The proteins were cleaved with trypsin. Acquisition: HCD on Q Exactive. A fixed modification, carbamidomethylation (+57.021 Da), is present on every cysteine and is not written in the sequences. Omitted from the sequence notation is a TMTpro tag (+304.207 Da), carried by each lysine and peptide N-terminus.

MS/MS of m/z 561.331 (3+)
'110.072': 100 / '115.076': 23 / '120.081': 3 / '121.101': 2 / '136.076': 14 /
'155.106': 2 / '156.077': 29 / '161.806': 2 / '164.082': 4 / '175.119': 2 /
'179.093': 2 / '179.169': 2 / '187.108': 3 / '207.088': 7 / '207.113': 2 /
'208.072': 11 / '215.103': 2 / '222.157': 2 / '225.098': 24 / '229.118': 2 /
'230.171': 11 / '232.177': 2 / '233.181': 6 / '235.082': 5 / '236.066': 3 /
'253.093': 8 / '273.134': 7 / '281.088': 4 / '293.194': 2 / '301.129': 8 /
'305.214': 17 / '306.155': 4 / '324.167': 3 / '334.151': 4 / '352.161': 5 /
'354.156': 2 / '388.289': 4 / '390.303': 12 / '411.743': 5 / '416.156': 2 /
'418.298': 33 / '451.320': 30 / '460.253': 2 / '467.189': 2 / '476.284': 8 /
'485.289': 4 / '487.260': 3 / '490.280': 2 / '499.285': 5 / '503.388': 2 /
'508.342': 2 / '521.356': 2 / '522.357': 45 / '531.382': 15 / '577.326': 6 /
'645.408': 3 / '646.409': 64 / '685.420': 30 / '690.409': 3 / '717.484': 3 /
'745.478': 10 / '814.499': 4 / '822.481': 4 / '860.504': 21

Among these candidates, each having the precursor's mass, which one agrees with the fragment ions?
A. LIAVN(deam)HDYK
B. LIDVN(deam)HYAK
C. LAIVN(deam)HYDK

B, peptide LIDVN(deam)HYAK.

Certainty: 0.99
Peak assignments:
110.072	imm. H
136.076	imm. Y
187.108	internal DV-28
215.103	internal DV
225.098	internal N(deam)H-28
229.118	internal ID
253.093	internal N(deam)H
273.134	internal HY-28
301.129	internal HY
305.214	tag ion
352.161	internal VN(deam)H
390.303	a1
411.743	y4^2
416.156	internal N(deam)HY
418.298	b1
451.320	y1
467.189	internal DVN(deam)H
490.280	b6-18^2
499.285	b6^2
503.388	a2
522.357	y2
531.382	b2
646.409	b3
685.420	y3
717.484	a4
745.478	b4
822.481	y4
860.504	b5